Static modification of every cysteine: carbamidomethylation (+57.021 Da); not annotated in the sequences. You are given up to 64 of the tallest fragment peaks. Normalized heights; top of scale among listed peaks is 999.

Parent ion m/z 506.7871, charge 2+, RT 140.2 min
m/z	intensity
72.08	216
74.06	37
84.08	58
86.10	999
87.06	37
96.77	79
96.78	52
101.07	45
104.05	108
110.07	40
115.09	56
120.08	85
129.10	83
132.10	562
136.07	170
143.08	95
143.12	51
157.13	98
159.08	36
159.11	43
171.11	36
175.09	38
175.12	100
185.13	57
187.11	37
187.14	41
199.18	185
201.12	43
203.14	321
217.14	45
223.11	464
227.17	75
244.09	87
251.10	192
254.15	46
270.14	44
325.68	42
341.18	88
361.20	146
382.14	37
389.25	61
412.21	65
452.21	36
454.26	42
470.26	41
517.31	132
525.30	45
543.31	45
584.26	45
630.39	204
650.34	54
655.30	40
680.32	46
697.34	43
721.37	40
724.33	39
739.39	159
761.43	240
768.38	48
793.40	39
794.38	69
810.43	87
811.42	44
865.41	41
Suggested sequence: IINEPTAAAL [highly likely] / ILNEPTAAAL [less likely]
The sequence fits with Ile and with Leu.
PTMs: none | Molecular formula: C45H77N11O15 | Monoisotopic mass: 1011.5601 Da | Precursor error: -0.4 ppm | Intensity explained: 43% | Backbone bonds with an ion: 5 of 9 | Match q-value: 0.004 | Specificity: one end was not made by the enzyme | Residues whose order the peaks leave open: N3-E4, P5-A7
Assignments, taking the likeliest candidate:
mz,ion
86.10,imm L/I
132.10,y1
203.14,y2
199.18,a2
739.39,b7
341.18,internal PTAA
810.43,b8
227.17,b2
412.21,internal PTAAA
185.13,y2-H2O
650.34,b6-H2O
543.31,y6
525.30,y6-H2O
270.14,internal PTA
470.26,b4
793.40,b8-NH3
74.06,imm T
87.06,imm N

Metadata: Proteins extracted in 2% SDC with sonication, reduced, alkylated and digested twice with trypsin, desalted on C18 tips; label-free reverse-phase nanoLC (180 min gradient) on a Q Exactive Plus, positive mode, top-10 HCD. Conditions of this sample: organism: Synechococcus; treatment: cyanophage infection. Digest: trypsin. Fragment ions were generated by HCD.